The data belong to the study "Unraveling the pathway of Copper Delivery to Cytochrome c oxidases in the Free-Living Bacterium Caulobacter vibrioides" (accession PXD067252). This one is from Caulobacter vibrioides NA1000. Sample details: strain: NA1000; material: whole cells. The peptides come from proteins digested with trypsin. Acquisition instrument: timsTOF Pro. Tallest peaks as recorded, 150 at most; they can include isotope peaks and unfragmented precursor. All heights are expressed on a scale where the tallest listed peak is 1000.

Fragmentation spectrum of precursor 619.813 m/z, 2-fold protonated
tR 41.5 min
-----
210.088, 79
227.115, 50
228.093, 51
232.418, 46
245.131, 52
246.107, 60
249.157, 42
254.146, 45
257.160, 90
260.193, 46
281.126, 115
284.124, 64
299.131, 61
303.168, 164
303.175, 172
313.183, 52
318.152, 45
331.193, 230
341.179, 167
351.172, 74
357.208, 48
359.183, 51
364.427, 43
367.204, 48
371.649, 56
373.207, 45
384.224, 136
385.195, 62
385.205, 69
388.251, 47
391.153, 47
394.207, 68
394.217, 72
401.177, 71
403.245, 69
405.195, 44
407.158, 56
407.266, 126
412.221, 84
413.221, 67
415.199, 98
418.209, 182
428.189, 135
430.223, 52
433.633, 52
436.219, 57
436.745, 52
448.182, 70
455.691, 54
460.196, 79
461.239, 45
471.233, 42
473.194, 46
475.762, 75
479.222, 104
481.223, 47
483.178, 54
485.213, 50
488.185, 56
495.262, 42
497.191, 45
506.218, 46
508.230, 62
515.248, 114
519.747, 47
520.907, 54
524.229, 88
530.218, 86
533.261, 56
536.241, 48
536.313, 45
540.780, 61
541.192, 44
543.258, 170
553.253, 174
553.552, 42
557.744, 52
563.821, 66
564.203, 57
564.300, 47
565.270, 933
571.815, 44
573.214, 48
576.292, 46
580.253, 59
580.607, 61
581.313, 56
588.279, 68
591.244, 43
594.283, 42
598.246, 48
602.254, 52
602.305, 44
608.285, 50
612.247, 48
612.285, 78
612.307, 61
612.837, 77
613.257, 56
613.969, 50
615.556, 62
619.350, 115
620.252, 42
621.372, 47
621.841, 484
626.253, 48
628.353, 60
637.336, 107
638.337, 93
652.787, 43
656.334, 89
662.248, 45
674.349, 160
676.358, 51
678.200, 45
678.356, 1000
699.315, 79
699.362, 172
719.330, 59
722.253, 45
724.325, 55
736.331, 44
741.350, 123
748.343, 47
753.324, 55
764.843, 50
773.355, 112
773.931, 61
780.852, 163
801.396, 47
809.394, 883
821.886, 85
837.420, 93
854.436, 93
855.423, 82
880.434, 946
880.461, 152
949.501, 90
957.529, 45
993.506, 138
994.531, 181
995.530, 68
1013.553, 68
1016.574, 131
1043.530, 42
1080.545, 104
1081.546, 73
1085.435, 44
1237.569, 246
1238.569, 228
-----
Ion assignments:
- y6, 678.356
- y8, 880.434
- y5, 565.270
- y7, 809.394
- y4, 418.209
- y3, 303.175
- b6-H2O, 543.258
- b4-H2O, 341.179
- b7, 674.349
- y9, 993.506
- y10, 1080.545
- b7-H2O, 656.334
- b5-H2O, 412.221
- y10 iso1, 1081.546
- y4-NH3, 401.177
- y10 2+, 540.780
- b3, 246.107
- ML internal, 245.131
- b5, 430.223
- b3-H2O, 228.093
- TSLA internal, 373.207
- y7 2+, 405.195
Likeliest peptide: GTSLAMLFDAGR, probability 99%
Mods: none | Chemical formula: C53H87N15O17S | Cleavages seen: 8 of 11 | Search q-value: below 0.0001 | Protein's organism: Caulobacter vibrioides | Order taken from the database: G1-T2, A10-R12